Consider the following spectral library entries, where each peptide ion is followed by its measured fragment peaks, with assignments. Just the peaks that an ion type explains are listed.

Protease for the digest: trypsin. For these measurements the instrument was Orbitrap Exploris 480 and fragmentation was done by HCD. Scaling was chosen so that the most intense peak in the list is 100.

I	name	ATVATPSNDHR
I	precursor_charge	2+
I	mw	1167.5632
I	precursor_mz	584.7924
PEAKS
moz = 110.072, height = 11, ion = immonium H
moz = 171.115, height = 10, ion = int(VA)
moz = 173.094, height = 25, ion = b2
moz = 175.120, height = 16, ion = y1
moz = 254.152, height = 25, ion = b3-H2O
moz = 272.161, height = 19, ion = b3
moz = 312.181, height = 38, ion = y2
moz = 363.172, height = 19, ion = y6 2+
moz = 540.266, height = 14, ion = y10-H2O 2+
moz = 725.337, height = 100, ion = y6
moz = 826.386, height = 35, ion = y7
moz = 897.422, height = 42, ion = y8
Certainty: 0.99

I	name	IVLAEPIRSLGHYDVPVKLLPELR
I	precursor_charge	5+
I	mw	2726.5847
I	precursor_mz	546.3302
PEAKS
moz = 175.121, height = 10, ion = y1
moz = 185.166, height = 100, ion = a2
moz = 213.162, height = 36, ion = b2
moz = 288.205, height = 23, ion = y2
moz = 434.784, height = 14, ion = y7 2+
moz = 514.304, height = 69, ion = y4
moz = 532.841, height = 12, ion = y9 2+
moz = 582.380, height = 19, ion = y10 2+
moz = 627.383, height = 22, ion = y5
moz = 734.769, height = 28, ion = y19 3+
moz = 740.465, height = 24, ion = y6
moz = 777.786, height = 20, ion = y20 3+
moz = 801.462, height = 33, ion = y21 3+
moz = 801.790, height = 62, ion = y21 3+ 13C
moz = 1064.679, height = 17, ion = y9
Certainty: 0.99

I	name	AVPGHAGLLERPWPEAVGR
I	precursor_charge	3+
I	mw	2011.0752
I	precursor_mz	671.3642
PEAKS
moz = 110.072, height = 12, ion = immonium H
moz = 143.119, height = 21, ion = a2
moz = 171.114, height = 8, ion = b2
moz = 175.119, height = 5, ion = y1
moz = 292.142, height = 7, ion = int(PGH)
moz = 363.181, height = 4, ion = int(PGHA)
moz = 534.289, height = 5, ion = y9 2+
moz = 582.318, height = 14, ion = y16 3+
moz = 598.817, height = 3, ion = y10 2+
moz = 614.667, height = 100, ion = y17 3+
moz = 628.344, height = 3, ion = y6
moz = 655.358, height = 4, ion = y11 2+
moz = 711.903, height = 3, ion = y12 2+
moz = 740.412, height = 34, ion = y13 2+
moz = 775.930, height = 35, ion = y14 2+
moz = 844.464, height = 6, ion = y15 2+
moz = 872.972, height = 13, ion = y16 2+
moz = 911.480, height = 4, ion = y8
moz = 921.497, height = 38, ion = y17 2+
Certainty: 0.90

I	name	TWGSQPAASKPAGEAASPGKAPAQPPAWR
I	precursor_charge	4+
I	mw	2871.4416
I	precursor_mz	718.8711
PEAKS
moz = 101.071, height = 24, ion = immonium Q
moz = 129.067, height = 25, ion = int(AG)
moz = 159.092, height = 10, ion = immonium W
moz = 169.098, height = 9, ion = int(PA)
moz = 216.099, height = 6, ion = int(SQ)
moz = 216.135, height = 9, ion = int(SK)
moz = 240.135, height = 10, ion = int(PAA)
moz = 260.141, height = 91, ion = a2
moz = 283.178, height = 19, ion = int(PGK)
moz = 288.136, height = 64, ion = b2
moz = 313.673, height = 6, ion = y5 2+
moz = 327.166, height = 12, ion = int(PAAS)
moz = 345.158, height = 15, ion = b3
moz = 354.215, height = 9, ion = int(KPAG)
moz = 414.178, height = 6, ion = b4-H2O
moz = 455.261, height = 20, ion = int(PAASK)
moz = 461.753, height = 13, ion = y8 2+
moz = 497.264, height = 10, ion = y9 2+
moz = 529.289, height = 6, ion = y4
moz = 542.235, height = 12, ion = b5-H2O
moz = 560.248, height = 11, ion = b5
moz = 620.327, height = 6, ion = y19 3+
moz = 626.344, height = 46, ion = y5
moz = 638.354, height = 34, ion = y12 2+
moz = 681.871, height = 13, ion = y13 2+
moz = 739.383, height = 6, ion = y23 3+
moz = 752.904, height = 7, ion = y15 2+
moz = 771.747, height = 100, ion = y24 3+
moz = 808.419, height = 9, ion = y7-NH3
moz = 825.437, height = 6, ion = y7
moz = 845.942, height = 6, ion = y17 2+
moz = 862.454, height = 53, ion = y27 3+
moz = 881.473, height = 6, ion = y18 2+
moz = 922.492, height = 86, ion = y8
moz = 929.989, height = 60, ion = y19 2+
moz = 993.532, height = 31, ion = y9
moz = 1037.562, height = 14, ion = y21 2+
moz = 1073.063, height = 10, ion = y22 2+
moz = 1157.121, height = 26, ion = y24 2+
moz = 1275.702, height = 17, ion = y12
Certainty: 0.99

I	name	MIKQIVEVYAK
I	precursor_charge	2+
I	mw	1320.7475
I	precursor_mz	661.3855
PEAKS
moz = 101.072, height = 6, ion = immonium Q
moz = 101.108, height = 4, ion = immonium K
moz = 104.053, height = 15, ion = immonium M
moz = 129.103, height = 100, ion = y1-H2O
moz = 130.087, height = 5, ion = y1-NH3
moz = 136.076, height = 15, ion = immonium Y
moz = 147.113, height = 20, ion = y1
moz = 217.138, height = 55, ion = a2
moz = 218.151, height = 13, ion = y2
moz = 242.188, height = 9, ion = int(IK)
moz = 245.134, height = 9, ion = b2
moz = 381.214, height = 18, ion = y3
moz = 480.284, height = 7, ion = y4
moz = 483.276, height = 5, ion = b4-H2O
moz = 501.288, height = 16, ion = b4
moz = 530.807, height = 9, ion = y9-NH3 2+
moz = 539.322, height = 64, ion = y9 2+
moz = 595.860, height = 9, ion = y10 2+
moz = 609.328, height = 12, ion = y5
moz = 708.394, height = 30, ion = y6
moz = 821.479, height = 47, ion = y7
moz = 842.492, height = 4, ion = b7
moz = 931.528, height = 12, ion = y8-H2O
moz = 932.523, height = 19, ion = y8-NH3
moz = 941.557, height = 7, ion = b8
moz = 949.540, height = 51, ion = y8
moz = 1077.639, height = 38, ion = y9
moz = 1190.730, height = 6, ion = y10
Certainty: 0.99

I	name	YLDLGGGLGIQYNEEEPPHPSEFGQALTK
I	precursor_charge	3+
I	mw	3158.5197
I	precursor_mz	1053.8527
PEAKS
moz = 129.103, height = 16, ion = y1-H2O
moz = 136.077, height = 74, ion = immonium Y
moz = 248.163, height = 15, ion = y2
moz = 249.161, height = 60, ion = a2
moz = 277.157, height = 32, ion = b2
moz = 285.156, height = 7, ion = int(LGGG)
moz = 392.184, height = 100, ion = b3
moz = 432.287, height = 11, ion = y4
moz = 648.334, height = 13, ion = a7
moz = 658.330, height = 10, ion = b7-H2O
moz = 676.333, height = 16, ion = b7
moz = 704.868, height = 84, ion = y13 2+
moz = 846.435, height = 18, ion = b9
moz = 955.451, height = 20, ion = y17 2+
moz = 1036.984, height = 33, ion = y18 2+
moz = 1048.184, height = 14, ion = precursor-NH3 3+
moz = 1077.564, height = 50, ion = y10
moz = 1092.515, height = 40, ion = y19-NH3 2+
moz = 1101.017, height = 24, ion = y19 2+
moz = 1157.554, height = 12, ion = y20 2+
moz = 1158.062, height = 24, ion = y20 2+ 13C
moz = 1186.076, height = 51, ion = y21 2+
moz = 1186.570, height = 87, ion = y21 2+ 13C
moz = 1214.598, height = 11, ion = y11
moz = 1242.607, height = 16, ion = y22 2+
moz = 1299.633, height = 32, ion = y24 2+
moz = 1319.622, height = 14, ion = y25-NH3 2+
moz = 1328.146, height = 54, ion = y25 2+
moz = 1328.651, height = 96, ion = y25 2+ 13C
moz = 1408.720, height = 56, ion = y13
moz = 1442.215, height = 19, ion = y27 2+
Certainty: 0.99